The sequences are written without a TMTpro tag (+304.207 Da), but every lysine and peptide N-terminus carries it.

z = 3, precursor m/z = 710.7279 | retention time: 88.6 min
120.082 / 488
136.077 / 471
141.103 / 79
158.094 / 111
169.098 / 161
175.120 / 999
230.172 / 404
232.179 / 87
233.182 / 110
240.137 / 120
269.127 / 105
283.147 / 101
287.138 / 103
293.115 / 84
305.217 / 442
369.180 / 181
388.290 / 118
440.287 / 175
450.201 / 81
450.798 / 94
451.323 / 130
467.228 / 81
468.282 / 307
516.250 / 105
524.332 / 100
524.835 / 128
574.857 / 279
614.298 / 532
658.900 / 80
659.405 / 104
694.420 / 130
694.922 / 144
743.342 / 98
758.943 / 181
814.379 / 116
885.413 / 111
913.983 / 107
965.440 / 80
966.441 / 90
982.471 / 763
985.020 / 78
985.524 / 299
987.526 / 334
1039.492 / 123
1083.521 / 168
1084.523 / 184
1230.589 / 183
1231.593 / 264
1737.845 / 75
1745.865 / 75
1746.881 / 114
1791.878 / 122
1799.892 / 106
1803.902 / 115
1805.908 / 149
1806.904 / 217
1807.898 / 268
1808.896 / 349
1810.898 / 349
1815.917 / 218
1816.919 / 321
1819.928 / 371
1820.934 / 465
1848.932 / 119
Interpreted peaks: 175.120 is y1; 467.228 is y3; 614.298 is y4; 743.342 is y5; 814.379 is y6; 885.413 is y7; 982.471 is y8; 1083.521 is y9; 1230.589 is y10; 468.282 is b1; 450.798 is b2 2+; 524.332 is b3 2+; 574.857 is b4 2+; 658.900 is b6 2+; 694.420 is b7 2+; 758.943 is b8 2+; 158.094 is y1-NH3; 287.138 is y2-NH3; 450.201 is y3-NH3; 965.440 is y8-NH3; 440.287 is a1; 141.103 is int. PA-CO; 169.098 is int. PA; 240.137 is int. PAA; 293.115 is int. YE; 369.180 is int. PAAE; 516.250 is int. PAAEF; 120.082 is imm F; 136.077 is imm Y; 305.217 is cleaved tag; 524.835 is b3 2+ 13C; 659.405 is b6 2+ 13C; 694.922 is b7 2+ 13C; 966.441 is y8-NH3 13C; 1084.523 is y9 13C; 1231.593 is y10 13C
Interpretation: YKFTPAAEFYER
Match probability: 0.99
Modified residues: only the fixed ones
Chemical formula: C89[13C]14H150N18[15N]4O26
Calculated mass: 2129.1443 Da
Protein match: Sodium-dependent noradrenaline transporter (Slc6a2, O55192)
Protein positions: 205-216
Protein's organism: Mus musculus
Measured neutral mass: 2129.162 Da
Order not shown by the fragments: Y10-E11

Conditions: Source species: Mus musculus. The sample: run type: fraction series; material: neocortex; fraction: basic pH fraction 20. The proteins had been digested by trypsin. Acquisition details: instrument Orbitrap Exploris 480, fragmentation HCD.